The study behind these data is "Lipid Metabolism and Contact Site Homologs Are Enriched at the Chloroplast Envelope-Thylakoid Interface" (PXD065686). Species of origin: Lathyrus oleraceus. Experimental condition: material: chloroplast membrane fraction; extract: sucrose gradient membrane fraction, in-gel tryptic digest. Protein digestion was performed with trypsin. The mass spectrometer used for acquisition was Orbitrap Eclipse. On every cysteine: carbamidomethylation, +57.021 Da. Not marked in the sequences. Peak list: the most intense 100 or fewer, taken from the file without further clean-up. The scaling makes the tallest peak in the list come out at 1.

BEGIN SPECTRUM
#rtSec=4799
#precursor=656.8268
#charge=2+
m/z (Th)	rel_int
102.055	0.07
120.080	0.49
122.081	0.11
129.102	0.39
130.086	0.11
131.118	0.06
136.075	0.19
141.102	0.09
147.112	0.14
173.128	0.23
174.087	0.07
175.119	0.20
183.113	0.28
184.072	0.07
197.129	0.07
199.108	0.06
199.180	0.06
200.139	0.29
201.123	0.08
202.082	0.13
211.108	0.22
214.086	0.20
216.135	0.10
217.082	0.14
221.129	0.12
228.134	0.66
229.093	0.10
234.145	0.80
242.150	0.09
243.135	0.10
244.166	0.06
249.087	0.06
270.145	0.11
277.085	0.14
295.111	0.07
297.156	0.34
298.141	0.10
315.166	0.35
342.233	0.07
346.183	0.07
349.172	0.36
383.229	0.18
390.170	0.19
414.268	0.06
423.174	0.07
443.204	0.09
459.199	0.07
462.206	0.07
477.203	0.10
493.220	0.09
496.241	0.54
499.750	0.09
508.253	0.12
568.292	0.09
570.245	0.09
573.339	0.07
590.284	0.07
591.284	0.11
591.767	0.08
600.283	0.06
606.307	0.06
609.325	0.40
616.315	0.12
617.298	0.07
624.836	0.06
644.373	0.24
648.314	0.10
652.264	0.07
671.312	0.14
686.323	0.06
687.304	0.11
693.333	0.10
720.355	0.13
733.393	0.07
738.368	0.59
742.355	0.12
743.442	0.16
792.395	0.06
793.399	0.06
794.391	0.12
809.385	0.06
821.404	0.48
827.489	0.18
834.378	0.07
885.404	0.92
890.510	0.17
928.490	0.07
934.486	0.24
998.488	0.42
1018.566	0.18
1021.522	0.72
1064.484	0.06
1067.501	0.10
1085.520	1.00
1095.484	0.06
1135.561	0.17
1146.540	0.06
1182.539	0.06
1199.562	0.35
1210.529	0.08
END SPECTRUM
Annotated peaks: imm. E = 102.06, imm. F = 120.08, y1-H2O = 129.10, y1-NH3 = 130.09, y1 = 147.11, internal SL-CO = 173.13, internal NS-CO = 174.09, internal SL-H2O = 183.11, internal NS-H2O = 184.07, a2 = 200.14, internal SL = 201.12, internal NS = 202.08, b2-NH3 = 211.11, y2-H2O = 216.14, b2 = 228.13, y2 = 234.15, internal EL = 243.14, internal M(ox)E = 277.09, b3-H2O = 297.16, b3-NH3 = 298.14, b3 = 315.17, y3 = 349.17, internal LM(ox)E = 390.17, y7++ = 443.20, internal SLM(ox)E = 477.20, y4 = 496.24, y8++ = 499.75, y10-H2O++ = 591.28, y10-NH3++ = 591.77, y10++ = 600.28, y5 = 609.33, precursor-NH3++ = 648.31, b6-H2O = 686.32, b6-NH3 = 687.30, y6-H2O = 720.36, y6 = 738.37, y7-CH4SO = 821.40, y7 = 885.40, y8-CH4SO = 934.49, y8 = 998.49, y9-CH4SO = 1021.52, y9-H2O = 1067.50, y9 = 1085.52, y10-CH4SO = 1135.56, y10-NH3 = 1182.54, y10 = 1199.56
Suggested sequence: INSLM(ox)ELFDSK
Reliability: 0.99
Alternatives: none in contention
Molecular formula: C57H93N13O20S | Calculated monoisotopic mass: 1311.6381 Da | Mass error: +0.8 ppm | Explained intensity: 70% | Cleavages seen: 10 of 10 | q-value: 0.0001 | Source protein: C3H1-type domain-containing protein (KIW84_065990, A0A9D5AD63) | Residues: 408-418 | Organism: Pisum sativum